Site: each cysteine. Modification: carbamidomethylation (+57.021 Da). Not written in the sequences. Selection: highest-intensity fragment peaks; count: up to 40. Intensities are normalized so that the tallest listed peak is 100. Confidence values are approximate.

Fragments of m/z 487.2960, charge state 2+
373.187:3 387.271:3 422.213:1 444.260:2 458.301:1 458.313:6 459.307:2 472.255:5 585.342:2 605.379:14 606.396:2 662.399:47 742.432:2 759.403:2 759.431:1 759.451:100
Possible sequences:
1) TIPGFAVIR, probability 0.99
Mods: none; Molecular formula: C46H76N12O11; Theoretical neutral mass: 972.5757 Da; Precursor error: +1.8 ppm; Matched intensity: 95%; Backbone bonds with an ion: 5 of 8; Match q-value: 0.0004; Order not fixed by the main ion series: T1-I2, V7-R9
Identified fragments:
373.187 3 int PGFA
387.271 3 y3
422.213 1 ?
444.260 2 ?
458.301 1 ?
458.313 6 y4
459.307 2 ?
472.255 5 int PGFAV
585.342 2 int PGFAVI
605.379 14 y5
606.396 2 ?
662.399 47 y6
742.432 2 y7-NH3
759.403 2 ?
759.431 1 ?
759.451 100 y7

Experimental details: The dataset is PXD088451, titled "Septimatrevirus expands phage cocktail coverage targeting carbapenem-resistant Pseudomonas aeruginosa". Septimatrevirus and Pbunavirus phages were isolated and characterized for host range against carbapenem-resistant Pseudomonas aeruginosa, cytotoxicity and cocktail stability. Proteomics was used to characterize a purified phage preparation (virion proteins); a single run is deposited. Protease used: trypsin. Spectra were acquired on timsTOF HT.